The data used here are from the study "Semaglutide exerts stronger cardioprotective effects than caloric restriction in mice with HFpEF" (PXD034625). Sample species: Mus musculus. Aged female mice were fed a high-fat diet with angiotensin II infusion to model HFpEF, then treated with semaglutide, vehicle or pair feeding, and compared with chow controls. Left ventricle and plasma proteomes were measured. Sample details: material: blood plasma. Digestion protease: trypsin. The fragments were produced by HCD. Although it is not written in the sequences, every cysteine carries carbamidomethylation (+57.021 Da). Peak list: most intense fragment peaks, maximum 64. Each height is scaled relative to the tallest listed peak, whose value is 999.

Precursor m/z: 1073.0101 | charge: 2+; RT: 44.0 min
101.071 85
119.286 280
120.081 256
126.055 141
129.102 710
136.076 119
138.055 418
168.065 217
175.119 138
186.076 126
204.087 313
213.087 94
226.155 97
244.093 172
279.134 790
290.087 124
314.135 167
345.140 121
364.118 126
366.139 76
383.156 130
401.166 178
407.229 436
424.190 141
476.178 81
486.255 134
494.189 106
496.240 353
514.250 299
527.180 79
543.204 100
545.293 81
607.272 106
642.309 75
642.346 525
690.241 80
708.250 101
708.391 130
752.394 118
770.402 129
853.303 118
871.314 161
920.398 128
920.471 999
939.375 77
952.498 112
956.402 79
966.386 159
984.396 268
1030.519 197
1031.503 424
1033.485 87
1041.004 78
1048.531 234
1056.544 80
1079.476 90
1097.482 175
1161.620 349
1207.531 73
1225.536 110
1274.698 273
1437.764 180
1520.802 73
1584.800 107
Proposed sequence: GGETSEM[+15.9949]YLIQPDTSIKPY
Reliability: 0.99
Mods: oxidation on M7 | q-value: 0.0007 | Protein: Fibrinogen beta chain (Fgb, Q8K0E8) | Protein positions: 238-256 | Taxon: Mus musculus | Observed mass: 2144.006 Da | Peptide ends: one end was not made by the enzyme | Order not fixed by the main ion series: G1-E3, S5-E6, P12-D13, T14-I16, P18-Y19
Annotation:
920.471,y_8
279.134,y_2
642.346,internal PDTSIK
407.229,y_3
1031.503,y_9-NH3
1161.620,y_10
514.250,internal PDTSI
1274.698,y_11
984.396,b_9
1048.531,y_9
1030.519,y_9-H2O
1437.764,y_12
401.166,internal PDTS
1097.482,b_10
244.093,b_3
314.135,internal PDT
871.314,b_8
966.386,b_9-H2O
424.190,internal M[+15.9949]YL
708.391,y_6
920.398,b_9-CH4SO
364.118,internal SEM[+15.9949]
345.140,b_4
136.076,imm(Y)
853.303,b_8-H2O
1225.536,b_11
1584.800,y_13
708.250,b_7
543.204,b_6-H2O
226.155,internal KP
213.087,internal PD
1079.476,b_10-H2O
1033.485,b_10-CH4SO
101.071,imm(Q)
690.241,b_7-H2O
527.180,internal SEM[+15.9949]Y
956.402,a_9
1041.004,p-CH4SO++
1520.802,y_13-CH4SO
1207.531,b_11-H2O